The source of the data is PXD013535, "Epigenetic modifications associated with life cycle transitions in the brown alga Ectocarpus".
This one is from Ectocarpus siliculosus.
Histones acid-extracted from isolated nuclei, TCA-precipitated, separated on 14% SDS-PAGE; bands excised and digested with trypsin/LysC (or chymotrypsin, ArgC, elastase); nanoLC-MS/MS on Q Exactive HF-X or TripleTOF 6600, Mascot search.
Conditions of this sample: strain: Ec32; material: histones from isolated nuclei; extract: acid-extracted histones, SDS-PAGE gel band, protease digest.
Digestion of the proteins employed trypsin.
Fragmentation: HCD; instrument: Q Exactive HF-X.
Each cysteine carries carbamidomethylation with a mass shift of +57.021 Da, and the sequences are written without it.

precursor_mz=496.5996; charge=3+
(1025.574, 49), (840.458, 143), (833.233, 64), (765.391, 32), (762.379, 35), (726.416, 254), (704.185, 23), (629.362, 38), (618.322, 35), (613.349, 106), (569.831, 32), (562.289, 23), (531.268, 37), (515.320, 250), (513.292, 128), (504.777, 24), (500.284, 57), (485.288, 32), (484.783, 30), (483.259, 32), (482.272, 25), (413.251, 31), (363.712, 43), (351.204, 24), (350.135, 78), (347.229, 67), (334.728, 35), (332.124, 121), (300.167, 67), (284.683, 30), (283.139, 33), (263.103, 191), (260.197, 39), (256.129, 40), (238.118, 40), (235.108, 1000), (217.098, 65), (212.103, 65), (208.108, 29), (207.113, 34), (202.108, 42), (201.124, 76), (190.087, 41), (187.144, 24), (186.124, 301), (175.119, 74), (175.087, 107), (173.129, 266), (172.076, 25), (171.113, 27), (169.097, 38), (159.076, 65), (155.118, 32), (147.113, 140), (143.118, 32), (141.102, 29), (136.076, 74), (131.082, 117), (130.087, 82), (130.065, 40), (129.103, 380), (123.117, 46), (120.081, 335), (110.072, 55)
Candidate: DFSIGKNPNPASIK [firm]
Mass error: -0.7 ppm | Bonds covered: 11 of 13 | Source protein: Photosystem I reaction center subunit II (psaD, D1J785) | Residues: 117-130 | Species: Ectocarpus siliculosus | Measured neutral mass: 1486.777 Da | Order not fixed by the main ion series: D1-F2, P10-A11
Ion assignments: 120.081 immonium F | 129.103 y1-H2O | 130.087 y1-NH3 | 131.082 int(AS-CO) | 141.102 int(PA-CO) | 143.118 int(IG-CO) | 147.113 y1 | 159.076 int(AS) | 169.097 int(PA) | 171.113 int(IG) | 186.124 int(GK) | 201.124 y4-NH3²⁺ | 212.103 int(NP) | 235.108 a2 | 238.118 int(PAS-H2O) | 256.129 int(PAS) | 260.197 y2 | 263.103 b2 | 283.139 int(NPA) | 300.167 int(GKN) | 332.124 b3-H2O | 347.229 y3 | 350.135 b3 | 363.712 y7²⁺ | 413.251 int(IGKN) | 484.783 y9²⁺ | 485.288 y9²⁺ 13C | 504.777 y10-NH3²⁺ | 513.292 y10²⁺ | 515.320 y5 | 569.831 y11²⁺ | 613.349 y12²⁺ | 629.362 y6 | 726.416 y7 | 762.379 b7 | 840.458 y8 | 1025.574 y10